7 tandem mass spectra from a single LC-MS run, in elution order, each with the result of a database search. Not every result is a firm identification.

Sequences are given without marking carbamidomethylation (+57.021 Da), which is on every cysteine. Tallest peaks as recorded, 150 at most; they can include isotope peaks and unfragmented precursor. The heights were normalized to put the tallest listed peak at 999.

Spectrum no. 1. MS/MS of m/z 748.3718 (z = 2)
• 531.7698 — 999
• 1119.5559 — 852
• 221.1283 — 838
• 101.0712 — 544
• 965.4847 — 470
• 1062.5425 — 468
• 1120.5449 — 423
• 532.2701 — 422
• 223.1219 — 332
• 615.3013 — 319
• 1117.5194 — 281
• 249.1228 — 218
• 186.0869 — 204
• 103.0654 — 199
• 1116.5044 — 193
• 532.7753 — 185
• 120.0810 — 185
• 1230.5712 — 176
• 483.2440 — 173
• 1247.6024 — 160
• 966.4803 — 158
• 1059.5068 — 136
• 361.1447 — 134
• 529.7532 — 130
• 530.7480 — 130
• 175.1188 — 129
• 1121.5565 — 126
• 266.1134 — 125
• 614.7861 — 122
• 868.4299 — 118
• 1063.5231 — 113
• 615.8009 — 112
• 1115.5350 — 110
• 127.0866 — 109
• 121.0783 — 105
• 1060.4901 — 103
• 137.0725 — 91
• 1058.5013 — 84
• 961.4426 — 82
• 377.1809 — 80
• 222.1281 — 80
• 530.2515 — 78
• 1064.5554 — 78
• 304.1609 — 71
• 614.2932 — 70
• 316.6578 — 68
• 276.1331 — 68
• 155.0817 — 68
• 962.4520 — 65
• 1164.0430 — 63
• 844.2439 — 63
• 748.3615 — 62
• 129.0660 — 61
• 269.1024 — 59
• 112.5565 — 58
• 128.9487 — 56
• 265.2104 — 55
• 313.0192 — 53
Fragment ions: 175.1188 is y1 +R | 304.1609 is y2 +E | 868.4299 is y7 | 965.4847 is y8 +P | 483.2440 is y8 2+ | 1062.5425 is y9 +P | 531.7698 is y9 2+ | 1119.5559 is y10 +G | 1247.6024 is y11 +Q | 249.1228 is b2 +TF | 377.1809 is b3 +Q | 1063.5231 is b10 | 1230.5712 is y11-NH3 | 615.3013 is y11-H2O 2+ | 221.1283 is a2 | 127.0866 is internal GP-CO | 155.0817 is internal GP | 186.0869 is internal QG | 276.1331 is internal FQ | 101.0712 is immonium Q | 120.0810 is immonium F | 532.2701 is y9 2+ iso1 | 532.7753 is y9 2+ iso2 | 615.8009 is y11-H2O 2+ iso1 | 966.4803 is y8 iso1
Matches:
1) TFQGPPHGIQEER, probability 75%
2) something else, probability 25%

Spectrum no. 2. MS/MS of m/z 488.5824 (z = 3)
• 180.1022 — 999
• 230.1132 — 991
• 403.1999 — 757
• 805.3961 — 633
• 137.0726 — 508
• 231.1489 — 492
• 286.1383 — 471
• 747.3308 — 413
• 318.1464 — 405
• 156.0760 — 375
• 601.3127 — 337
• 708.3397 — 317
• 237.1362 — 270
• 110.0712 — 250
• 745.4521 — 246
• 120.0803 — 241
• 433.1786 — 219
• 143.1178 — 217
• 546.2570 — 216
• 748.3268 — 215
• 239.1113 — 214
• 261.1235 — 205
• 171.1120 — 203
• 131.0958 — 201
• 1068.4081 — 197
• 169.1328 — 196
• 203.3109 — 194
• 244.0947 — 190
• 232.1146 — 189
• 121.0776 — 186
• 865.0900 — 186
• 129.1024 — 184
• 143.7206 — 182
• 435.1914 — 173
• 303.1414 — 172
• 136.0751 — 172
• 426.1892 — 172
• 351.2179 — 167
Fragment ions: 156.0760 is y1 +H | 708.3397 is y7 | 805.3961 is y8 +P | 403.1999 is y8 2+ | 261.1235 is b2 +IM(ox) | 318.1464 is b3 +G | 546.2570 is b5 +LD | 239.1113 is y2-H2O | 286.1383 is internal GLD | 110.0712 is immonium H
Matches:
1) IM(ox)GLDLPSGGHLTH, probability 90%

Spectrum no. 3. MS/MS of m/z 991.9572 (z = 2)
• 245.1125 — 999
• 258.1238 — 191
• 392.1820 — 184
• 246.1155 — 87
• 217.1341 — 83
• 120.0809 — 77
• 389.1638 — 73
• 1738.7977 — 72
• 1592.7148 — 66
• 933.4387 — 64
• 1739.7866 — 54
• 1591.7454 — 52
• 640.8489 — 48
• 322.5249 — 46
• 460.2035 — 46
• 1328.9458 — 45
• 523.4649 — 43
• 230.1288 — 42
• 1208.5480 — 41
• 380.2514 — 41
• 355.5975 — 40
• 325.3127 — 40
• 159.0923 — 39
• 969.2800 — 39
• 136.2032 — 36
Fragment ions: 245.1125 is y2 +PE | 392.1820 is y3 +F | 258.1238 is b2 +AW | 389.1638 is b3 +M | 460.2035 is b4 +A | 1591.7454 is b14 | 1738.7977 is b15 +F | 230.1288 is a2 | 120.0809 is immonium F | 159.0923 is immonium W | 246.1155 is y2 iso1 | 1739.7866 is b15 iso1
Matches:
1) AWMAAQDQPHENLVFPE, probability 90%

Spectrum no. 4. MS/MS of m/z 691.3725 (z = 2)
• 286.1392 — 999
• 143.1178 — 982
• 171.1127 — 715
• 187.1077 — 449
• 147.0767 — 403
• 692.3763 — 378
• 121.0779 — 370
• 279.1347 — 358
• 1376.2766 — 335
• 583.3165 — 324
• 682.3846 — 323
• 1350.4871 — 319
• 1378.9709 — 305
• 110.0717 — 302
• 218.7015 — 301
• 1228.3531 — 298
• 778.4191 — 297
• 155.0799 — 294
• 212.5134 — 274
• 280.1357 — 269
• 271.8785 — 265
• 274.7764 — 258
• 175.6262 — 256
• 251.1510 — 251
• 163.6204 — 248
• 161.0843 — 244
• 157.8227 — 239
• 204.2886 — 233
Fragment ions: 147.0767 is y1 +Q | 583.3165 is y5 | 682.3846 is y6 +V | 171.1127 is b2 +GL | 286.1392 is b3 +D | 143.1178 is a2 | 187.1077 is internal VS | 251.1510 is internal HI | 110.0717 is immonium H
Matches:
1) GLDVDSLVVSHIQ, probability 85%
2) something else, probability 15%

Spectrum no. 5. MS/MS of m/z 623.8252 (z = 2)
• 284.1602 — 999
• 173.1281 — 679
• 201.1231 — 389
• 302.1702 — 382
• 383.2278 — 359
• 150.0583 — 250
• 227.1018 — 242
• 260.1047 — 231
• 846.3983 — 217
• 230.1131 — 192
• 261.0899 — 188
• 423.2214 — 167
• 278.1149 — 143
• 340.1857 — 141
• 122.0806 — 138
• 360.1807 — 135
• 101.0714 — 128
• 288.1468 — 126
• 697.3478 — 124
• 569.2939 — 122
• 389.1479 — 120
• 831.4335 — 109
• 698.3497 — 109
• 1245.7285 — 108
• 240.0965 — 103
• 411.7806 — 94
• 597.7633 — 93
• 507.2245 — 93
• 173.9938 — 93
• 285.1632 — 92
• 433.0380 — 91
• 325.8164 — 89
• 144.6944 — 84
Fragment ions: 150.0583 is y1 +M | 278.1149 is y2 +Q | 507.2245 is y4 +TQ | 846.3983 is y7 +PEL | 201.1231 is b2 +SL | 302.1702 is b3 +T | 260.1047 is y2-H2O | 261.0899 is y2-NH3 | 389.1479 is y3-NH3 | 284.1602 is b3-H2O | 383.2278 is b4-H2O | 173.1281 is a2 | 227.1018 is internal PE | 230.1131 is internal TQ | 340.1857 is internal PEL | 569.2939 is internal PELTQ | 697.3478 is internal PELTQQ | 101.0714 is immonium Q | 285.1632 is b3-H2O iso1 | 698.3497 is internal PELTQQ iso1
Matches:
1) SLTVPELTQQM, probability 99%

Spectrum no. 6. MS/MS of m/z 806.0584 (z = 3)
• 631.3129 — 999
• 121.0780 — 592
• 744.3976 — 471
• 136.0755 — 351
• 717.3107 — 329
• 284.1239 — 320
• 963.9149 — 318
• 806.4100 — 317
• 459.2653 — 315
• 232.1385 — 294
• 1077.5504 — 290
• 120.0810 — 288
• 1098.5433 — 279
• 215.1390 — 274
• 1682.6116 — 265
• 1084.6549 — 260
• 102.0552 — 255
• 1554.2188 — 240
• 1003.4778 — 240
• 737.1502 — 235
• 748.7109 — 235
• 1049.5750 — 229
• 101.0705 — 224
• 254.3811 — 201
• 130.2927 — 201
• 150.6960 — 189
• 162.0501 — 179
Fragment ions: 232.1385 is y2 +GR | 459.2653 is y5 +GGL | 631.3129 is y7 +GN(deam) | 744.3976 is y8 +L | 1098.5433 is y12 | 284.1239 is internal PDA | 101.0705 is immonium Q | 102.0552 is immonium E | 136.0755 is immonium Y
Matches:
1) LGYDLEAVAEQEPDAALGN(deam)GGLGR, probability 60%
2) something else, probability 40%

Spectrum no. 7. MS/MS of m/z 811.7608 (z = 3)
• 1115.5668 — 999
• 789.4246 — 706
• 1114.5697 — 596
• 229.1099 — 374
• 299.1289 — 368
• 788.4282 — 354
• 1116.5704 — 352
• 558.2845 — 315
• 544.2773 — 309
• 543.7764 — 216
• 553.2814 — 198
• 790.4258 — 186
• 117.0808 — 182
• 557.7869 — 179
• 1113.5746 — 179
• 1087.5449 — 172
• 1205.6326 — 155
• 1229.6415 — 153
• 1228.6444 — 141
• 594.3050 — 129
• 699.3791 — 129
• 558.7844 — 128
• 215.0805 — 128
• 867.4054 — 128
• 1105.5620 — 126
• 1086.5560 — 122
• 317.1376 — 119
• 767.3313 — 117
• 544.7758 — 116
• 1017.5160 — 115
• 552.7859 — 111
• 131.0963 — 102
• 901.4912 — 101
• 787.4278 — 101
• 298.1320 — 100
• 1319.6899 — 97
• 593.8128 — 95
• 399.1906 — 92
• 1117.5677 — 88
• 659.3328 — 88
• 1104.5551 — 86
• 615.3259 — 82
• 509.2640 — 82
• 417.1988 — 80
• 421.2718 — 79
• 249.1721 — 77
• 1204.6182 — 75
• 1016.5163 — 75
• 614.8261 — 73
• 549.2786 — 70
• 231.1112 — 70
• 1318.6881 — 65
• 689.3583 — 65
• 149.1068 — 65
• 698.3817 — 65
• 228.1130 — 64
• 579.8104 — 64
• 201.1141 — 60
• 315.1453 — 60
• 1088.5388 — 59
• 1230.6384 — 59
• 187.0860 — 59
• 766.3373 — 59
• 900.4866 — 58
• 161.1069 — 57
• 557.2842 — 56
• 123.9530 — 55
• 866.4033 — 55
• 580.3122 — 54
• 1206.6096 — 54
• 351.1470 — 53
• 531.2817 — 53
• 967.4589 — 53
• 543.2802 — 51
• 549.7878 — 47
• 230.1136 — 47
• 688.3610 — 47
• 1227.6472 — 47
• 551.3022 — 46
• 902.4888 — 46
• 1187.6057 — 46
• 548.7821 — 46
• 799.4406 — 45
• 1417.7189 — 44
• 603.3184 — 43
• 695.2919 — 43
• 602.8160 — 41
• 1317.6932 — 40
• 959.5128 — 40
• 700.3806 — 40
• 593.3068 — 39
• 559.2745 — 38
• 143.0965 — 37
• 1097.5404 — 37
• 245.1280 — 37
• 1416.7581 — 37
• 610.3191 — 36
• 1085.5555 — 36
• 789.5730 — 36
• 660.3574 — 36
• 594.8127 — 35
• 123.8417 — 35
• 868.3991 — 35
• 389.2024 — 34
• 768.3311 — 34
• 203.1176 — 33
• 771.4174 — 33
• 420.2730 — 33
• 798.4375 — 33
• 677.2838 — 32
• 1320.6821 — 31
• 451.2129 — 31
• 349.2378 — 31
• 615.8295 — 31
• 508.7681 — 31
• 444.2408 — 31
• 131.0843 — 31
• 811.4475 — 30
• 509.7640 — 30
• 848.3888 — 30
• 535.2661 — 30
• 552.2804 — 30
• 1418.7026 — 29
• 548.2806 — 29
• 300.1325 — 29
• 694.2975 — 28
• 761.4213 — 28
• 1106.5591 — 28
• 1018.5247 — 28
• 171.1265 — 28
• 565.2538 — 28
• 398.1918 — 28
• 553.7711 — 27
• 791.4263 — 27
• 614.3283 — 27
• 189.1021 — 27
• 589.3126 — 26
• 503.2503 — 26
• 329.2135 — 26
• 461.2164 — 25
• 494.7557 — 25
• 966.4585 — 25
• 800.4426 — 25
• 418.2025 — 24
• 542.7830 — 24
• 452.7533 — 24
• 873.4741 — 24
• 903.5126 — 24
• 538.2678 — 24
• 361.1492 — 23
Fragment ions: none
Matches: unidentified

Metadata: Species of origin: Physcomitrium patens. Conditions of this sample: material: protonema; treatment: low light; mixed genotypes: wild type background (plastid roGFP2 sensor line) and gr1 knockout. Proteins were cut into peptides with trypsin. The peptide ions were fragmented by HCD; the mass spectrometer was Q Exactive.